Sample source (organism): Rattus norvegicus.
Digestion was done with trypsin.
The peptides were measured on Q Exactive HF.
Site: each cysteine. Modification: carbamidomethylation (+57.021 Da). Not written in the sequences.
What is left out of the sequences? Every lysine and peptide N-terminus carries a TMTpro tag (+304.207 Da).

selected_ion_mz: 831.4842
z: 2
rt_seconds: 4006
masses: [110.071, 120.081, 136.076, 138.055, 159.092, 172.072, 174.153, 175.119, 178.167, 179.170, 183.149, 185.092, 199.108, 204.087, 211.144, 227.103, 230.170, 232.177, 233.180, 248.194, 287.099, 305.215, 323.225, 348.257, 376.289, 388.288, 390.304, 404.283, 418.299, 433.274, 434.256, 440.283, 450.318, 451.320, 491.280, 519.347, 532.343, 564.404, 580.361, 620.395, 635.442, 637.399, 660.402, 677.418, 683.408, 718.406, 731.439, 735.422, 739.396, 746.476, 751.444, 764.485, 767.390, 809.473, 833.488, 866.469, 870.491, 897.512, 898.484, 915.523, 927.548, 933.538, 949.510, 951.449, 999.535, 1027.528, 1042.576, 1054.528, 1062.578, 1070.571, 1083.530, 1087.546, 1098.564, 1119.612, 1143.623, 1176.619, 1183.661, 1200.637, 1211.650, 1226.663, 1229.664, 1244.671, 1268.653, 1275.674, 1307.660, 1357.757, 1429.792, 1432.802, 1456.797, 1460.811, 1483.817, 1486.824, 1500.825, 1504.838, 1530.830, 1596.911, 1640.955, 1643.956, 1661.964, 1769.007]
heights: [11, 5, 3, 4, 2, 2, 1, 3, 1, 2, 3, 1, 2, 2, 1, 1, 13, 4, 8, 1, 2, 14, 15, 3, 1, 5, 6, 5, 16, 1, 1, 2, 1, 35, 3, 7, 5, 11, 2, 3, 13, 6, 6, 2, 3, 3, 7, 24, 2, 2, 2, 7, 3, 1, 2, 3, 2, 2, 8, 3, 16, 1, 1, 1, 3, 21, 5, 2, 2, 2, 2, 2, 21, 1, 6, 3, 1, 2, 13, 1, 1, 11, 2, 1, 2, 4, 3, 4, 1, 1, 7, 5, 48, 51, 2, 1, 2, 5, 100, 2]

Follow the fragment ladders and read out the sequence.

Given a precursor m/z of 831.4842 and a charge of 2+, the neutral mass equals 1660.954 Da.

y series, read from the C-terminus, starting from water plus a proton (19.018):
y1 451.320: +432.302 = K(+304.21)
y2 564.404: +113.084 = L/I
y3 635.442: +71.038 = A
y4 764.485: +129.043 = E
y5 927.548: +163.063 = Y
y6 1042.576: +115.028 = D
y7 1143.623: +101.047 = T
y8 1244.671: +101.048 = T
Difference between MH+ and the last y ion: 417.29 = L/I with the terminal +304.21

b-ion series, N-terminus onward, starting at 1.007 (a proton):
b1 418.299: +417.292 = L/I with the terminal +304.21
b2 519.347: +101.048 = T
b3 620.395: +101.048 = T
b4 735.422: +115.027 = D
b5 898.484: +163.062 = Y
b6 1027.528: +129.044 = E
b7 1098.564: +71.036 = A
b8 1211.650: +113.086 = L/I
The last b ion falls 432.30 short of MH+ minus water, which corresponds to K(+304.21)

Sequence matched: LTTDYEALK (theoretical mass 1660.953 Da). Note that the steps do not separate L from I.

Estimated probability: 99%
Ion assignments:
| m/z | ion |
|---|---|
| 1661.964 | prec |
| 451.320 | y1 |
| 735.422 | b4 |
| 1027.528 | b6 |
| 1098.564 | b7 |
| 418.299 | b1 |
| 927.548 | y5 |
| 305.215 | cleaved tag |
| 1211.650 | b8 |
| 635.442 | y3 |
| 1244.671 | y8 |
| 564.404 | y2 |
| 898.484 | b5 |
| 519.347 | b2 |
| 764.485 | y4 |
| 390.304 | a1 |
| 1143.623 | y7 |
| 1042.576 | y6 |
| 136.076 | Y immonium |
| 999.535 | a6 |
| 620.395 | b3 |
| 870.491 | a5 |
| 1070.571 | a7 |
| 746.476 | y4-H2O |
| 1183.661 | a8 |
| 1226.663 | y8-H2O |